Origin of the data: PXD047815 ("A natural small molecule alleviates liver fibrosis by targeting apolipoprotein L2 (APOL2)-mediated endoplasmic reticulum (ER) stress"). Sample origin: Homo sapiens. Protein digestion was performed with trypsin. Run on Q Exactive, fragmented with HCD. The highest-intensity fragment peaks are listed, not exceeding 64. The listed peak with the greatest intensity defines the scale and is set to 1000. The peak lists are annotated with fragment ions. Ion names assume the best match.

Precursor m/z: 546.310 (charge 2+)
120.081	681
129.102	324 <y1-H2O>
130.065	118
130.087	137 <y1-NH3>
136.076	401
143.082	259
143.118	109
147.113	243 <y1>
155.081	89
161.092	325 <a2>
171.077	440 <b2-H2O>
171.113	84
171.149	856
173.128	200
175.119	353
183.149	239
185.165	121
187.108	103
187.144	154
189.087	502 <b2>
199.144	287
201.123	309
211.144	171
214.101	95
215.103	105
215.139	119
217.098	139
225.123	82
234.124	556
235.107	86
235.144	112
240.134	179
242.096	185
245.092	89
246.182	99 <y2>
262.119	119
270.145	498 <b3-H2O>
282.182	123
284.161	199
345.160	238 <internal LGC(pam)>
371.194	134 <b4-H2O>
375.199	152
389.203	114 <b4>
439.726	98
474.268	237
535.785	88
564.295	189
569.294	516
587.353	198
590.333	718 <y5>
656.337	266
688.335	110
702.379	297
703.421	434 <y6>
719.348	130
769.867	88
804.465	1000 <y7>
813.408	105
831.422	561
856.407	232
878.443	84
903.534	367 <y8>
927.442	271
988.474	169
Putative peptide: STVTLGC(pam)LVK
Certainty: 99%
Competing matches: none
Modified residues: propionamide on C7 | Elemental formula: C47H86N12O15S | Explained intensity: 35% | Bonds covered: 6 of 9 | Peptide ends: one end was not made by the enzyme